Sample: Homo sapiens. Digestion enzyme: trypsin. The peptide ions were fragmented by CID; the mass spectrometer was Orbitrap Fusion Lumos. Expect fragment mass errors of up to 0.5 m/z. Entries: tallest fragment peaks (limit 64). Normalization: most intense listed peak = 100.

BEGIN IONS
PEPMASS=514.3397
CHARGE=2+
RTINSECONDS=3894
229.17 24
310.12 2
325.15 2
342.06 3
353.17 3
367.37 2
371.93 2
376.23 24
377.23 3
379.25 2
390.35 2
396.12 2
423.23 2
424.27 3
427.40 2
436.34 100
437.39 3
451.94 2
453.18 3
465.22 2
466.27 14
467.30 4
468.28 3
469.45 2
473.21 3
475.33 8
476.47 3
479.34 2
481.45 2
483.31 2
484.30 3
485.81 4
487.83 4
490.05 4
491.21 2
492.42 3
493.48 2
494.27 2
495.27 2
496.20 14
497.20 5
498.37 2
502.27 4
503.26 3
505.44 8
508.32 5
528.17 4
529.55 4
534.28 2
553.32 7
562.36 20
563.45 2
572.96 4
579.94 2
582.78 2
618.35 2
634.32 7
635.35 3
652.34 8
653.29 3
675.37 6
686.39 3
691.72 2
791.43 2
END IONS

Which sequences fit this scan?
GVPVISVK[TMT6plex] (prob. 0.99)

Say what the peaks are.
353.17 b4, 376.23 y1, 377.23 y1 iso1, 436.34 y6 2+, 466.27 b5, 467.30 b5 iso1, 475.33 y2, 476.47 y2 iso1, 485.81 y7 2+, 505.44 prec-H2O 2+, 553.32 b6, 562.36 y3, 563.45 y3 iso1, 634.32 b7-H2O, 635.35 b7-H2O iso1, 652.34 b7, 653.29 b7 iso1, 675.37 y4

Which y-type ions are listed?
y1, y2, y3, y4, y6 and y7.